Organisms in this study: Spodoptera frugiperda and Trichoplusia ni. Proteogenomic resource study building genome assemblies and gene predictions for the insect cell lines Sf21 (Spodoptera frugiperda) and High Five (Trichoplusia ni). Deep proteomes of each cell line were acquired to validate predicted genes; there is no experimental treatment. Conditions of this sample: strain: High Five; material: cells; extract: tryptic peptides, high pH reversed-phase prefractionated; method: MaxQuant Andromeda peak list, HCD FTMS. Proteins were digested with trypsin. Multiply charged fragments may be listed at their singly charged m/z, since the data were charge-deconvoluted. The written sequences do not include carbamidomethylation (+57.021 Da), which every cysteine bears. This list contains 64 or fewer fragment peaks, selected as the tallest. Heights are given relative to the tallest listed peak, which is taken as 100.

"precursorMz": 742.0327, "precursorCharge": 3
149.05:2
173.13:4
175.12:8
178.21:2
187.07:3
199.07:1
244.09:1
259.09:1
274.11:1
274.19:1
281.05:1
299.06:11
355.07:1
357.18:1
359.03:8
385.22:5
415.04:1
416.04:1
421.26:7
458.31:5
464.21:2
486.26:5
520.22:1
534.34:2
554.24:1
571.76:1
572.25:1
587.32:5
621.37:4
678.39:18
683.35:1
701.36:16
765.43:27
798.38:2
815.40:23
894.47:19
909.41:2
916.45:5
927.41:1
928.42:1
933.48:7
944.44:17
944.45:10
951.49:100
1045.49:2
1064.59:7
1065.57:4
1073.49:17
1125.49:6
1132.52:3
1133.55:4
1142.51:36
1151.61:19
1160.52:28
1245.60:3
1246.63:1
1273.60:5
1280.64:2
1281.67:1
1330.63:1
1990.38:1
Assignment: RVETTNNEESIGESGSIFVR (confidence 0.99)
Modified residues: none; Elemental formula: C92H150N28O36; Calculated monoisotopic mass: 2223.0768 Da; Precursor error: -0.2 ppm; Matched intensity: 84%; Backbone bonds with an ion: 17 of 19; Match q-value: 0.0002; Species: Trichoplusia ni; Order not fixed by the main ion series: R1-E3
Ion assignments: [(175.12, "y_1"), (187.07, "int. GE"), (244.09, "int. NE"), (259.09, "int. EE"), (274.11, "int. GES"), (274.19, "y_2"), (385.22, "b_3"), (421.26, "y_3"), (464.21, "b_8-NH3^2"), (486.26, "b_4"), (534.34, "y_4"), (571.76, "b_10-H2O^2"), (572.25, "b_10-NH3^2"), (587.32, "b_5"), (621.37, "y_5"), (678.39, "y_6"), (683.35, "b_6-H2O"), (701.36, "b_6"), (765.43, "y_7"), (798.38, "b_7-NH3"), (815.40, "b_7"), (894.47, "y_8"), (916.45, "a_8"), (927.41, "b_8-NH3"), (928.42, "b_8-NH3 isotope"), (933.48, "y_9-H2O"), (944.45, "b_8"), (951.49, "y_9"), (1045.49, "a_9"), (1064.59, "y_10"), (1073.49, "b_9"), (1132.52, "a_10"), (1142.51, "b_10-H2O"), (1151.61, "y_11"), (1160.52, "b_10"), (1245.60, "a_11"), (1273.60, "b_11"), (1280.64, "y_12"), (1330.63, "b_12")]